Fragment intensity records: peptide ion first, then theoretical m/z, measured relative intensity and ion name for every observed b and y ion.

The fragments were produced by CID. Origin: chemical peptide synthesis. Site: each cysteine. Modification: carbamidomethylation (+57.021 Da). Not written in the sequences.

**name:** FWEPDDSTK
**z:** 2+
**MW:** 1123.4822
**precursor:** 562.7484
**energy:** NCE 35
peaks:
791.342 [100%] y7
662.299 [94%] y6
334.155 [65%] b2
463.198 [36%] b3
335.193 [12%] y3
489.214 [5%] y8^2
977.421 [3%] y8
450.219 [3%] y4
790.304 [2%] b6
978.384 [2%] b8
675.277 [1%] b5
877.336 [1%] b7
248.160 [1%] y2
396.175 [1%] y7^2
283.127 [1%] y5^2
565.246 [1%] y5
//

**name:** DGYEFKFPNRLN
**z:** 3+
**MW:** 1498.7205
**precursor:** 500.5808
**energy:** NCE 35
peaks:
582.812 [100%] y9^2
518.290 [70%] y8^2
664.343 [34%] y10^2
307.174 [23%] y5^2
613.342 [23%] y5
444.756 [20%] y7^2
336.119 [17%] b3
465.162 [13%] b4
380.709 [6%] y6^2
516.289 [5%] y4
492.727 [5%] b8^2
887.393 [5%] b7
684.341 [4%] b11^2
740.325 [4%] b6
760.410 [4%] y6
612.230 [3%] b5
173.056 [3%] b2
692.854 [2%] y11^2
888.505 [2%] y7
402.246 [2%] y3
627.799 [1%] b10^2
370.666 [1%] b6^2
246.145 [1%] y2
//

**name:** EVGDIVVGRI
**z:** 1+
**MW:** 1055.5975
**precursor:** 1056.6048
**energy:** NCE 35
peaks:
656.445 [100%] y6
925.510 [35%] b9
543.361 [28%] y5
927.562 [22%] y9
613.319 [3%] b6
771.472 [2%] y7
514.251 [2%] b5
828.494 [1%] y8
712.388 [1%] b7
444.293 [1%] y4
345.224 [1%] y3
401.167 [1%] b4
769.409 [1%] b8
//

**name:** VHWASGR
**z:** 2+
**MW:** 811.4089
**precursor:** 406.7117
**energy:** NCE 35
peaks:
576.289 [100%] y5
237.135 [55%] b2
357.178 [36%] y6^2
390.210 [22%] y4
423.214 [12%] b3
319.172 [3%] y3
638.305 [3%] b6
494.251 [2%] b4
175.119 [1%] y1
713.348 [1%] y6
232.140 [1%] y2
581.283 [1%] b5
288.648 [1%] y5^2
291.145 [1%] b5^2
//

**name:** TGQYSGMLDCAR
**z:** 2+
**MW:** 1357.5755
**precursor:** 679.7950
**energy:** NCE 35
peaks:
909.392 [100%] y8
822.360 [79%] y7
1072.455 [69%] y9
521.214 [56%] y4
634.298 [51%] y5
450.198 [29%] b4
600.760 [27%] y10^2
406.187 [26%] y3
537.230 [19%] b5
765.338 [18%] y6
838.376 [17%] b8
287.135 [16%] b3
725.292 [15%] b7
953.403 [13%] b9
629.271 [11%] y11^2
594.252 [9%] b6
1184.471 [7%] b11
536.731 [6%] y9^2
1113.434 [6%] b10
455.199 [5%] y8^2
246.156 [4%] y2
383.173 [3%] y6^2
1200.514 [1%] y10
1257.535 [1%] y11
//

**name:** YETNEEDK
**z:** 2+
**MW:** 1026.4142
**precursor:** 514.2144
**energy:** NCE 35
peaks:
735.316 [100%] y6
293.113 [38%] b2
634.268 [8%] y5
864.358 [8%] y7
262.140 [7%] y2
394.161 [4%] b3
766.289 [3%] b6
391.182 [3%] y3
881.316 [3%] b7
508.204 [2%] b4
637.246 [2%] b5
368.161 [1%] y6^2
520.225 [1%] y4
147.113 [1%] y1
432.683 [1%] y7^2
//

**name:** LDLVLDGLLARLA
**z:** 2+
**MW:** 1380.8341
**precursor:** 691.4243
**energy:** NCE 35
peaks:
1179.710 [100%] b11
941.578 [86%] y9
828.494 [72%] y8
952.571 [62%] b9
713.467 [61%] y7
839.487 [58%] b8
1023.608 [45%] b10
646.900 [21%] b12^2
577.369 [18%] y11^2
328.726 [16%] y6^2
1040.646 [15%] y10
726.403 [12%] b7
656.445 [12%] y6
669.382 [11%] b6
1153.730 [5%] y11
520.827 [3%] y10^2
441.271 [2%] b4
430.277 [2%] y4
359.240 [1%] y3
634.882 [1%] y12^2
1268.757 [1%] y12
1292.794 [1%] b12
//

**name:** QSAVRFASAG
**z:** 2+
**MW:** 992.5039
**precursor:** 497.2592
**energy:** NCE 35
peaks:
459.743 [100%] b9^2
608.315 [98%] y6
234.108 [58%] y3
778.421 [47%] y8
760.410 [44%] b7
424.225 [37%] b8^2
707.383 [35%] y7
452.214 [33%] y5
386.203 [21%] b4
847.442 [19%] b8
216.098 [17%] b2
433.230 [15%] y9^2
287.135 [13%] b3
147.076 [13%] y2
305.146 [9%] y4
542.305 [9%] b5
689.373 [7%] b6
865.453 [7%] y9
380.709 [6%] b7^2
389.714 [4%] y8^2
354.195 [1%] y7^2
345.190 [1%] b6^2
304.661 [1%] y6^2
271.656 [1%] b5^2
918.479 [1%] b9
//

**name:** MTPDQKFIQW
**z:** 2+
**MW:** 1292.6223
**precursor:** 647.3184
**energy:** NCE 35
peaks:
531.274 [100%] y8^2
1061.542 [14%] y8
545.273 [10%] b9^2
961.481 [7%] b8
1089.540 [5%] b9
333.156 [4%] y2
849.462 [3%] y6
205.097 [3%] y1
581.798 [3%] y9^2
233.095 [2%] b2
573.234 [2%] b5
721.403 [1%] y5
848.397 [1%] b7
593.308 [1%] y4
446.240 [1%] y3
964.489 [1%] y7
701.329 [1%] b6
445.175 [1%] b4
1162.589 [1%] y9
424.702 [1%] b7^2
425.235 [1%] y6^2
361.205 [1%] y5^2
351.168 [1%] b6^2
482.748 [1%] y7^2
330.148 [1%] b3
//

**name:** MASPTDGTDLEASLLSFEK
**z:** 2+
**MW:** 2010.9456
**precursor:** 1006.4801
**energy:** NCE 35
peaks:
861.925 [100%] y16^2
905.441 [55%] y17^2
1409.716 [18%] y13
894.493 [14%] y8
510.256 [12%] y4
1023.536 [12%] y9
1251.647 [12%] y11
823.456 [11%] y7
1136.620 [10%] y10
1524.743 [6%] y14
623.340 [5%] y5
736.424 [5%] y6
603.244 [5%] b6
1352.694 [4%] y12
989.424 [4%] b10
876.340 [4%] b9
1118.467 [3%] b11
1502.704 [3%] b15
423.224 [3%] y3
1722.843 [3%] y16
1189.504 [3%] b12
940.960 [2%] y18^2
1625.791 [2%] y15
761.313 [2%] b8
1389.620 [2%] b14
813.399 [2%] y15^2
1276.536 [1%] b13
1589.736 [1%] b16
660.266 [1%] b7
488.217 [1%] b5
1809.875 [1%] y17
1865.847 [1%] b18
512.271 [1%] y9^2
1736.805 [1%] b17
705.362 [1%] y13^2
290.117 [1%] b3
387.170 [1%] b4
626.327 [1%] y11^2
1880.912 [1%] y18
//

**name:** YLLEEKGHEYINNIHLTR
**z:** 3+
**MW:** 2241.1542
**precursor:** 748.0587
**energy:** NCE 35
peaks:
983.511 [100%] y16^2
984.005 [100%] b16^2
926.969 [42%] y15^2
927.463 [42%] b15^2
867.480 [29%] y7
526.310 [27%] y4
733.879 [23%] y12^2
862.447 [22%] y14^2
688.348 [20%] b11^2
705.368 [17%] y11^2
797.926 [12%] y13^2
980.564 [11%] y8
858.933 [11%] b14^2
802.391 [11%] b13^2
639.394 [10%] y5
1034.529 [9%] b17^2
631.806 [9%] b10^2
277.155 [9%] b2
572.317 [8%] y9^2
1099.542 [8%] b9
550.275 [8%] b9^2
970.499 [7%] b8
648.324 [7%] b5
1143.627 [7%] y9
753.437 [6%] y6
636.838 [6%] y10^2
389.251 [6%] y3
1040.053 [6%] y17^2
519.281 [5%] b4
390.239 [4%] b3
833.440 [4%] b7
276.167 [4%] y2
776.419 [4%] b6
434.243 [3%] y7^2
490.785 [3%] y8^2
485.753 [2%] b8^2
1272.670 [2%] y10
1375.689 [2%] b11
377.222 [2%] y6^2
1262.605 [1%] b10
1603.775 [1%] b13
417.224 [1%] b7^2
263.658 [1%] y4^2
1716.859 [1%] b14
1489.732 [1%] b12
320.200 [1%] y5^2
1409.728 [1%] y11
1594.845 [1%] y13
1967.002 [1%] b16
//

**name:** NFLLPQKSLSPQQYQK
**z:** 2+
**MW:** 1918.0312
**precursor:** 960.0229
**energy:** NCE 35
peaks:
1431.759 [100%] y12
716.383 [44%] y12^2
791.405 [32%] y6
928.525 [27%] b8
375.203 [26%] b3
878.437 [24%] y7
1078.553 [21%] y9
772.925 [20%] y13^2
1128.641 [14%] b10
1206.648 [8%] y10
1041.609 [8%] b9
903.001 [7%] y15^2
1544.843 [7%] y13
991.521 [7%] y8
829.467 [6%] y14^2
488.287 [5%] b4
566.293 [4%] y4
1481.811 [4%] b13
438.235 [4%] y3
1644.874 [4%] b14
603.828 [3%] y10^2
1334.706 [3%] y11
822.941 [3%] b14^2
1772.933 [2%] b15
713.398 [2%] b6
741.409 [2%] b13^2
1353.753 [2%] b12
841.493 [2%] b7
677.380 [2%] b12^2
1657.927 [2%] y14
585.340 [1%] b5
496.264 [1%] y8^2
694.352 [1%] y5
613.351 [1%] b11^2
1225.694 [1%] b11
521.308 [1%] b9^2
275.171 [1%] y2
//

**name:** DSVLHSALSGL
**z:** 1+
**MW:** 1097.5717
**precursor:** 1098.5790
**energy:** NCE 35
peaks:
823.431 [100%] b8
910.463 [58%] b9
710.347 [44%] b7
967.484 [33%] b10
639.310 [28%] b6
684.367 [28%] y7
552.278 [25%] b5
797.452 [18%] y8
983.552 [16%] y10
896.520 [3%] y9
460.277 [1%] y5
547.309 [1%] y6
415.219 [1%] b4
389.239 [1%] y4
//